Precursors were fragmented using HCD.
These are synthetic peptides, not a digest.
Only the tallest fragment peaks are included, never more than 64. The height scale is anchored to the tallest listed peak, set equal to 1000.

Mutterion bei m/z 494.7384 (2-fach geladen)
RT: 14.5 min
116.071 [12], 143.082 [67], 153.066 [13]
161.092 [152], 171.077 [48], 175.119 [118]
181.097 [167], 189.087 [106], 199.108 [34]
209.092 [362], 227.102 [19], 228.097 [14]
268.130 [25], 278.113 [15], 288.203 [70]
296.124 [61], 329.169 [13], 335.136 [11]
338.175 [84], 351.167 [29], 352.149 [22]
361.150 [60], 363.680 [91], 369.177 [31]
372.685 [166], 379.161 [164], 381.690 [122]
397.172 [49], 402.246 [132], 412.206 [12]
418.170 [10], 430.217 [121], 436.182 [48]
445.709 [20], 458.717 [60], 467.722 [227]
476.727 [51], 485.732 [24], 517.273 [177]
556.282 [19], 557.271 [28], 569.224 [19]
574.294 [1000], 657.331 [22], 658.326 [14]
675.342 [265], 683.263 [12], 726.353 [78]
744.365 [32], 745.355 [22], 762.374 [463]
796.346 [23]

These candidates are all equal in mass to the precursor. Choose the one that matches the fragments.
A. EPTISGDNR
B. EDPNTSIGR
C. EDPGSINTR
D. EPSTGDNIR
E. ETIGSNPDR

D, peptide EPSTGDNIR. Matched b and y ion counts: 5 for A, 2 for B, 2 for C, 11 for D and 2 for E.

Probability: 99%
Peak labels:
- 175.12: y1
- 288.20: y2
- 402.25: y3
- 517.27: y4
- 574.29: y5
- 675.34: y6
- 338.18: y6++
- 762.37: y7
- 381.69: y7++
- 430.22: y8++
- 227.10: b2
- 556.28: y5-H2O
- 557.27: y5-NH3
- 657.33: y6-H2O
- 329.17: y6-H2O++
- 744.37: y7-H2O
- 372.69: y7-H2O++
- 209.09: b2-H2O
- 296.12: b3-H2O
- 397.17: b4-H2O
- 569.22: b6-H2O
- 683.26: b7-H2O
- 796.35: b8-H2O
- 199.11: a2
- 485.73: prec-H2O++
- 161.09: internal ST-CO
- 171.08: internal ST-H2O
- 189.09: internal ST